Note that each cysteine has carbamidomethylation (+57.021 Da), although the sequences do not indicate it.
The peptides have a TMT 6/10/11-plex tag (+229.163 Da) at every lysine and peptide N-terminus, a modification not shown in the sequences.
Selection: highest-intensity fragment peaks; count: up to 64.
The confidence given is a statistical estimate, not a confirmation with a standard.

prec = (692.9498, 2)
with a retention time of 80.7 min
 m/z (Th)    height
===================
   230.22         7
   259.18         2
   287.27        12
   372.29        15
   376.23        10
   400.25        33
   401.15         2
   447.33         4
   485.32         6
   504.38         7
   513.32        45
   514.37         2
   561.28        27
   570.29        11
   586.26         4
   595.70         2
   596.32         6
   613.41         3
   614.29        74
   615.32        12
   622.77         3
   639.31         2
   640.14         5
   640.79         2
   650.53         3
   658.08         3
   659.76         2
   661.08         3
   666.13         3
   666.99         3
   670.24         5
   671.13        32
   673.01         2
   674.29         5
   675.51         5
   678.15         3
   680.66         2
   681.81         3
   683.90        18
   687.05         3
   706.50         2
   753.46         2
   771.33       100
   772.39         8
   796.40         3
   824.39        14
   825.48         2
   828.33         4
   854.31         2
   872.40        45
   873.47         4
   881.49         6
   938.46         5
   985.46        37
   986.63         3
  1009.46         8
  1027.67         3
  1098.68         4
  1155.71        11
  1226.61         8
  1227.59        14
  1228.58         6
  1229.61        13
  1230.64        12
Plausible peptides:
- GIITPIGGAK (confidence 99%)
Modifications: only the fixed ones
Chemical formula: C58[13C]8H115N13[15N]2O16
Theoretical neutral mass: 1383.8855 Da
Precursor error: -0.3 ppm
Intensity explained: 74%
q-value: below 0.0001
Source protein: Kinesin-like protein KIF21B (Kif21b, Q9QXL1)
Protein's organism: Mus musculus
Neutral mass: 1383.885 Da
Stretches of unproven order: none
Fragment matches:
- 259.18: a1
- 287.27: b1
- 372.29: a2
- 376.23: y1
- 400.25: b2
- 401.15: b2 M+1
- 447.33: y2
- 485.32: a3
- 504.38: y3
- 513.32: b3
- 514.37: b3 M+1
- 561.28: y4
- 586.26: a4
- 596.32: b4-H2O
- 614.29: b4
- 615.32: b4 M+1
- 674.29: y5
- 683.90: parent-H2O++
- 753.46: y6-H2O
- 771.33: y6
- 772.39: y6 M+1
- 824.39: b6
- 825.48: b6 M+1
- 872.40: y7
- 873.47: y7 M+1
- 881.49: b7
- 938.46: b8
- 985.46: y8
- 986.63: y8 M+1
- 1009.46: b9
- 1098.68: y9

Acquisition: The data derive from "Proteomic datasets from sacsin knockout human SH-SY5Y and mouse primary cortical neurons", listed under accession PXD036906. Species: Mus musculus. Enzymatic digestion was performed using trypsin. How were the ions fragmented? By CID. MS2 resolution: low (0.5 m/z tolerance).